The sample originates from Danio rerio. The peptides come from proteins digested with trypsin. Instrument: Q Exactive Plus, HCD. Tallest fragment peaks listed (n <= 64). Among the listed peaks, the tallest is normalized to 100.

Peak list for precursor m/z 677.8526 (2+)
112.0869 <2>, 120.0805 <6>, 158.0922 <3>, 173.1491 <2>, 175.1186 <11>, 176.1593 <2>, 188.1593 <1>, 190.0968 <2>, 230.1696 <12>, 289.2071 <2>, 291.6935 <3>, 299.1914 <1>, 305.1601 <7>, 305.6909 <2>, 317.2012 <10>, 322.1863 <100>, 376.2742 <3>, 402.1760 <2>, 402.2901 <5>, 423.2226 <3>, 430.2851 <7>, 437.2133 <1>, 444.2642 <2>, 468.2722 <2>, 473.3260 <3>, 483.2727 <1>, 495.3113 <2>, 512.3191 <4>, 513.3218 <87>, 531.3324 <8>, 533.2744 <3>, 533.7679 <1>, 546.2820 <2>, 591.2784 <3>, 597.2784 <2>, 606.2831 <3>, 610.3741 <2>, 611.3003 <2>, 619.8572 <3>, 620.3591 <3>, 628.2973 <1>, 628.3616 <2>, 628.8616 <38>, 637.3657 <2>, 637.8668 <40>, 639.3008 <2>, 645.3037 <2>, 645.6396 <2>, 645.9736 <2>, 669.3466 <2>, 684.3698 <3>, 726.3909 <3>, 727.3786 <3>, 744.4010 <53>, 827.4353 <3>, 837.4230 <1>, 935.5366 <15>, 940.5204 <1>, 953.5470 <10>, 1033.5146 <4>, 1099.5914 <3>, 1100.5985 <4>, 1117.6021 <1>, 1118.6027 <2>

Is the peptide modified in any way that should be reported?
Yes (a TMT 6/10/11-plex tag on the N-terminus and phosphorylation on T3).

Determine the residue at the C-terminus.
R (arginine).

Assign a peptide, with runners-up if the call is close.
[TMT6plex]-SIT[Phospho]PPLDFR (prob. 0.99)

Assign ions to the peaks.
- 112.0869: imm(R-NH3)
- 120.0805: imm(F)
- 158.0922: y1-NH3
- 175.1186: y1
- 230.1696: whole tag
- 289.2071: a1
- 305.1601: y2-NH3
- 317.2012: b1
- 322.1863: y2
- 402.2901: a2
- 423.2226: internal PPLD
- 430.2851: b2
- 437.2133: y3
- 513.3218: b3-H3PO4
- 533.2744: y4-NH3
- 610.3741: b4-H3PO4
- 611.3003: b3
- 628.8616: prec-H3PO4^2
- 726.3909: y6-H2O
- 727.3786: y6-NH3
- 744.4010: y6
- 827.4353: y7-H3PO4
- 935.5366: b7-H3PO4
- 940.5204: y8-H3PO4
- 1033.5146: b7

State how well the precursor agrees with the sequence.
From the calculated m/z, 677.8521, an error of +0.7 ppm follows.